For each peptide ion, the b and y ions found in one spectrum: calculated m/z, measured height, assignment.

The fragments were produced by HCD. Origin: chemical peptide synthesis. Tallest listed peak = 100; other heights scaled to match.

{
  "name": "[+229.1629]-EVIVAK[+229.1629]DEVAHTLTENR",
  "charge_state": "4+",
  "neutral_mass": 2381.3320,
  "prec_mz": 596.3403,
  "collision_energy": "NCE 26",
  "mzs": [175.119, 289.162, 359.213, 367.196, 418.204, 435.725, 458.281, 471.244, 519.252, 520.778, 549.868, 550.659, 571.365, 584.342, 607.381, 622.036, 632.336, 655.719, 670.434, 671.903, 675.383, 698.733, 721.437, 733.384, 736.747, 756.956, 825.485, 870.443, 941.480],
  "intensities": [5, 36, 2, 2, 5, 38, 4, 12, 30, 10, 6, 61, 7, 67, 37, 17, 46, 6, 2, 48, 3, 31, 38, 59, 6, 100, 6, 13, 5],
  "annotation": ["y1", "y2", "b1", "y6^2", "y3", "y7^2", "b2", "y8^2", "y4", "y9^2", "b6^2", "b11^3", "b3", "b12^3", "b7^2", "b13^3", "y5", "b14^3", "b4", "b8^2", "y16^3", "b15^3", "b9^2", "y6", "b16^3", "b10^2", "b11^2", "y7", "y8"]
}

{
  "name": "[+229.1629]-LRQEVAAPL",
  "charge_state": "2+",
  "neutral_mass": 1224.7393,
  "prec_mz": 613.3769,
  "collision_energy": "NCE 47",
  "mzs": [132.102, 229.155, 343.254, 378.732, 428.266, 463.785, 499.355, 627.414, 756.457, 855.525, 926.562, 997.599],
  "intensities": [2, 100, 10, 84, 23, 17, 11, 3, 27, 13, 12, 2],
  "annotation": ["y1", "y2", "b1", "b4^2", "b5^2", "b6^2", "b2", "b3", "b4", "b5", "b6", "b7"]
}

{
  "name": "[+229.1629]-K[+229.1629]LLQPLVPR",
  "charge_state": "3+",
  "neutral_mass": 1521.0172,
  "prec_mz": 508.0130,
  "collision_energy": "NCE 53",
  "mzs": [175.119, 272.172, 294.218, 350.760, 371.240, 407.302, 471.331, 484.324, 581.377, 587.428, 700.512, 709.436, 813.596, 822.520, 941.655],
  "intensities": [100, 50, 47, 52, 13, 68, 45, 11, 29, 28, 11, 5, 8, 7, 6],
  "annotation": ["y1", "y2", "b1^2", "b2^2", "y3", "b3^2", "b4^2", "y4", "y5", "b1", "b2", "y6", "b3", "y7", "b4"]
}

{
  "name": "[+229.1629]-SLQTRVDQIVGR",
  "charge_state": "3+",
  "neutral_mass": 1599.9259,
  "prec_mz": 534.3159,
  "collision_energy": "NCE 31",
  "mzs": [175.119, 232.140, 317.202, 331.209, 408.250, 430.286, 444.293, 457.785, 471.778, 515.298, 522.301, 558.345, 572.352, 579.327, 586.331, 635.869, 642.873, 685.404, 687.378, 713.914, 786.447],
  "intensities": [16, 4, 3, 7, 11, 6, 7, 2, 1, 100, 3, 12, 43, 24, 2, 26, 5, 19, 12, 24, 11],
  "annotation": ["y1", "y2", "b1", "y3", "b5^2", "b2", "y4", "b6^2", "y8^2", "b7^2", "y9^2", "b3", "y5", "b8^2", "y10^2", "b9^2", "y11^2", "b10^2", "y6", "b11^2", "y7"]
}

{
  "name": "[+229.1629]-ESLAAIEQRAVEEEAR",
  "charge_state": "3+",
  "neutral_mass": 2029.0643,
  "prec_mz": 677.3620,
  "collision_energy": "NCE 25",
  "mzs": [175.119, 246.156, 359.213, 375.199, 504.241, 544.278, 614.348, 630.366, 701.403, 763.922, 803.389, 814.487, 828.444, 836.437, 892.965, 928.484, 943.530],
  "intensities": [10, 86, 5, 10, 14, 76, 5, 5, 10, 19, 5, 5, 19, 5, 100, 14, 29],
  "annotation": ["y1", "y2", "b1", "y3", "y4", "y9^2", "b9^2", "b4", "b5", "b12^2", "y7", "b6", "b13^2", "y15^2", "b14^2", "b15^2", "b7"]
}

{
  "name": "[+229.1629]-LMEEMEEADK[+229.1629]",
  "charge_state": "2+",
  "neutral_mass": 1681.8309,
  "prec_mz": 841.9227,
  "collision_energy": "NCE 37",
  "mzs": [343.254, 376.276, 474.295, 491.303, 562.340, 603.337, 691.382, 732.380, 820.425, 863.420, 951.465, 992.463, 1080.508, 1121.506, 1192.543, 1209.551, 1307.570, 1340.591],
  "intensities": [61, 100, 33, 16, 27, 39, 19, 48, 15, 24, 17, 31, 12, 26, 12, 11, 26, 20],
  "annotation": ["b1", "y1", "b2", "y2", "y3", "b3", "y4", "b4", "y5", "b5", "y6", "b6", "y7", "b7", "b8", "y8", "b9", "y9"]
}

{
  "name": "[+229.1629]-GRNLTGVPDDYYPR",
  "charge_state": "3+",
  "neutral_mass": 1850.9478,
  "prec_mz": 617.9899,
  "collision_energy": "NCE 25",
  "mzs": [175.119, 222.150, 272.172, 279.172, 335.714, 386.237, 414.748, 435.235, 463.206, 464.282, 570.322, 598.298, 627.836, 709.367, 713.325, 790.899, 828.352, 839.425, 925.405, 1081.495],
  "intensities": [4, 2, 4, 3, 2, 2, 4, 1, 18, 23, 39, 53, 100, 9, 20, 19, 3, 3, 26, 3],
  "annotation": ["y1", "b2^2", "y2", "b3^2", "b4^2", "b5^2", "b6^2", "y3", "y7^2", "b7^2", "b9^2", "y4", "b10^2", "b11^2", "y5", "b12^2", "y6", "b13^2", "y7", "y9"]
}